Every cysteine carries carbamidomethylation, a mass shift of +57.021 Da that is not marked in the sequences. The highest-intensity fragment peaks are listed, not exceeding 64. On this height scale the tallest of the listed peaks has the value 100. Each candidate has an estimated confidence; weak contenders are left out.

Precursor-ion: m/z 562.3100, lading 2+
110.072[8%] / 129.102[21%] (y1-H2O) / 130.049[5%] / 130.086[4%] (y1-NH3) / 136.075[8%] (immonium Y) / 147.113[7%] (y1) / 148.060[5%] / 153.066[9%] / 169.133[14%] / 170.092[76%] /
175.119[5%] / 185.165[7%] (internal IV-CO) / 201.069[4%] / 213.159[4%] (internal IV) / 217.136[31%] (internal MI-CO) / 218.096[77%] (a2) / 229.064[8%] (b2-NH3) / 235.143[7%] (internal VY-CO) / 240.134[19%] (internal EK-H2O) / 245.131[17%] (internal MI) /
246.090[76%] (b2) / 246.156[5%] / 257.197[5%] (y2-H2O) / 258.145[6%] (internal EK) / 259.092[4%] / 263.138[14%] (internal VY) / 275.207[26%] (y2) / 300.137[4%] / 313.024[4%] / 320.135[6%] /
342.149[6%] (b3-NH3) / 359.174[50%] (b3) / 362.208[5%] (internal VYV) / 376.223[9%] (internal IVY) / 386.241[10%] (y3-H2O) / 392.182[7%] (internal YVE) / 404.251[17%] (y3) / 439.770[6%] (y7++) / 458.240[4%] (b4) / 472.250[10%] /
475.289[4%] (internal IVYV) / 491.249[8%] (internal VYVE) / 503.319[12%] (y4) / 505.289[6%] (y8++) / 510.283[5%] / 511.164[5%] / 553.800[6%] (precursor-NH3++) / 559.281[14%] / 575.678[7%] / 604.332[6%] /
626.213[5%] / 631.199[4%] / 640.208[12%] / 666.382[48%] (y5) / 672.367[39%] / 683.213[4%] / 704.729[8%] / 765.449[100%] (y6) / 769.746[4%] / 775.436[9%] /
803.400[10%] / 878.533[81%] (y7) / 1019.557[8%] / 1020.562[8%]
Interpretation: NMIVYVEKK
Confidence: very high, 99%
Competing matches: n/a
Molecular formula: C51H86N12O14S
Theoretical neutral mass: 1122.6107 Da
Intensity explained: 70%
Bonds covered: 8 of 8
Protein: NAD kinase (NADK, O95544)
Residues: 133-141
Species: Homo sapiens
Neutral mass: 1122.605 Da

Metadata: Sample: Homo sapiens. The peptide ions were fragmented by HCD.